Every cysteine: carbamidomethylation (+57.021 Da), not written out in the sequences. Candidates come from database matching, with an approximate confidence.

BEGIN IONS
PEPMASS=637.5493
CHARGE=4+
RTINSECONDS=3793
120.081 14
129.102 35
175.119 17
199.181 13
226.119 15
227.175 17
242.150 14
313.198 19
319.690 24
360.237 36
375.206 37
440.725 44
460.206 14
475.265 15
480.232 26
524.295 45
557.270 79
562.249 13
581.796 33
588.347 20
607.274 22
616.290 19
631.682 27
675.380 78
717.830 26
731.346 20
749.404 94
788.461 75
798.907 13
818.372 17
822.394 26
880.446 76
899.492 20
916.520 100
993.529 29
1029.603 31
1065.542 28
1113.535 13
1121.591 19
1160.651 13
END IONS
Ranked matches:
#1 DSKEFPNPEKFDPGHFLDENGK: 90%
Modified residues: none | Formula: C114H163N29O38 | Calculated mass: 2546.1714 Da | Explained intensity: 23% | Bond coverage: 7 of 21 | Order not fixed by the main ion series: D1-E4, P6-N7, P8-D12, P13-G14, F16-L17, D18-K22
Peak annotations:
ion	m/z
imm(F)	120.081
y1-18	129.102
b4	460.206
y8^2	480.232
y10^2	557.270
y5	562.249
b5	607.274
b12^2	717.830
b7	818.372
y7	822.394
y10	1113.535

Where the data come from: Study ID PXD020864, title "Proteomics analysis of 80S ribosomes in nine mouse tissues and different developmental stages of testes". Sample organism: Mus musculus. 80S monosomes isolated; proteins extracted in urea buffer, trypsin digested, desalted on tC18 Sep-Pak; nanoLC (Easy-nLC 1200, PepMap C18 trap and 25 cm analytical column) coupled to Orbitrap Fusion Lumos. Experimental condition: material: liver; time: adult; extract: 80S ribosome (monosome) proteins. Digestion enzyme: trypsin. Instrument = Orbitrap Fusion Lumos; fragmentation = HCD.